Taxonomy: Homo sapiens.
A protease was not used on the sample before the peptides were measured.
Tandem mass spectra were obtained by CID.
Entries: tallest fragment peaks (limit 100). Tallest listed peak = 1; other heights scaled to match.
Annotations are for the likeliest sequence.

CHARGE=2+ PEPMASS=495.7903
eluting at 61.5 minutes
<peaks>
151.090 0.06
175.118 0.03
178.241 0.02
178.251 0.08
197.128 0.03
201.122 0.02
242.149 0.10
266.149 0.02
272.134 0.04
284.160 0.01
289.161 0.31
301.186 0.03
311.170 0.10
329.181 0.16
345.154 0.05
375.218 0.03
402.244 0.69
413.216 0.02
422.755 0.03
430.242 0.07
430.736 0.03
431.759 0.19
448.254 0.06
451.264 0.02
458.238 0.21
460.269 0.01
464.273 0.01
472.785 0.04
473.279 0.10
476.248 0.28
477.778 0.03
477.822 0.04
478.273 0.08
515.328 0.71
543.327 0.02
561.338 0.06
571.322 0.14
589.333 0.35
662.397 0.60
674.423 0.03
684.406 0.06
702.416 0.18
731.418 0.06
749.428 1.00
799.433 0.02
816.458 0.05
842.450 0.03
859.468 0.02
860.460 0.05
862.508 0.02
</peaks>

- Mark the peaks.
  - 175.118: y1 +R
- 289.161: y2 +N
- 402.244: y3 +I
- 515.328: y4 +I
- 662.397: y5 +F
- 749.428: y6 +S
- 375.218: y6^2+
- 862.508: y7 +I
- 431.759: y7^2+
- 460.269: y8^2+ +G
- 242.149: b3 +AGI
- 329.181: b4 +S
- 476.248: b5 +F
- 589.333: b6 +I
- 702.416: b7 +I
- 816.458: b8 +N
- 272.134: y2-17
- 731.418: y6-18
- 422.755: y7-18^2+
- 451.264: y8-18^2+
- 311.170: b4-18
- 458.238: b5-18
- 571.322: b6-18
- 684.406: b7-18
- 799.433: b8-17
- 301.186: a4
- 448.254: a5
- 561.338: a6
- 674.423: a7
- 201.122: int(IS)

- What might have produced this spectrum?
  1) AGISFIINR [firm, 99%]

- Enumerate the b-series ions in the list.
  b3, b4, b5, b6, b7 and b8.

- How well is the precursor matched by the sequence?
  Theoretical m/z 495.7902; mass error +0.2 ppm.